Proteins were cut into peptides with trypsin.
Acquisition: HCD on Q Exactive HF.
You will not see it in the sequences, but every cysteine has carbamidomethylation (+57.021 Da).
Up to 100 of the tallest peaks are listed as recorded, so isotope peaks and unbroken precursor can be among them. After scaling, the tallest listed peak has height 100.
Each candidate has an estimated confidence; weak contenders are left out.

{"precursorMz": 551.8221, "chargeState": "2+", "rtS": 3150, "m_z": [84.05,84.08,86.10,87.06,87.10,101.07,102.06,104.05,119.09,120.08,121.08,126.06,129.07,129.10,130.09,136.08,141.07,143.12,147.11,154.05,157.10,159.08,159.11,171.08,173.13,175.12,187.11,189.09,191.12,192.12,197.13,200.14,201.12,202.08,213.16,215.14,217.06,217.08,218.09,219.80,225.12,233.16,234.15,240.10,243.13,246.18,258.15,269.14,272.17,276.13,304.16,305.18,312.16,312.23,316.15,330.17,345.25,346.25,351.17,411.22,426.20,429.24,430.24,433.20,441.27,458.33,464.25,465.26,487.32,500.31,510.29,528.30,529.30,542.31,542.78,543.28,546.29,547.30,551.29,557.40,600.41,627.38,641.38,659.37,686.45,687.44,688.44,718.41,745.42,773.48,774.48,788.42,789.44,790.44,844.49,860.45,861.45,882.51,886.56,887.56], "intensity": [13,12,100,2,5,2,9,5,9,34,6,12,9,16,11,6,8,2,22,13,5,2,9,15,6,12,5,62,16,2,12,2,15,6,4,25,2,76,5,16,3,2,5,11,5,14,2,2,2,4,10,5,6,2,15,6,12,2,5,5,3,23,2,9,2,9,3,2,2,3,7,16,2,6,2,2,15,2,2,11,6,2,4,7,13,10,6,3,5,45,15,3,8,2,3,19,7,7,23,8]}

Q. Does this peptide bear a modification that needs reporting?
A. Negative.

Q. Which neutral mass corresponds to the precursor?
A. M = (m/z − 1.00728) × 2 = 1101.630 Da.

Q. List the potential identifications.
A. SEISEVLVVK
Chance of being right: 0.99
Alternatives: none

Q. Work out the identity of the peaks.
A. E-H2O immonium at 84.05, K-NH3 immonium at 84.08, L/I immonium at 86.10, L/I immonium iso1 at 87.10, E immonium at 102.06, y1-H2O at 129.10, y1-NH3 at 130.09, y1 at 147.11, int(IS-CO) at 173.13, a2 at 189.09, int(IS) at 201.12, int(VL) at 213.16, int(EI-CO) at 215.14, b2 at 217.08, b2 iso1 at 218.09, int(EI-H2O) at 225.12, int(EI) at 243.13, y2 at 246.18, b3-H2O at 312.16, int(VLV) at 312.23, int(SEV) at 316.15, b3 at 330.17, y3 at 345.25, int(ISEV) at 429.24, int(ISEV) iso1 at 430.24, int(EVLV) at 441.27, y4 at 458.33, y5 at 557.40, y6 at 686.45, y6 iso1 at 687.44, y6 iso2 at 688.44, y7 at 773.48, y7 iso1 at 774.48, y8 at 886.56, y8 iso1 at 887.56

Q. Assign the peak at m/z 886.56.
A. The peak at m/z 886.56 is assigned to y8, which represents the last 8 residues (ISEVLVVK), charge 1+.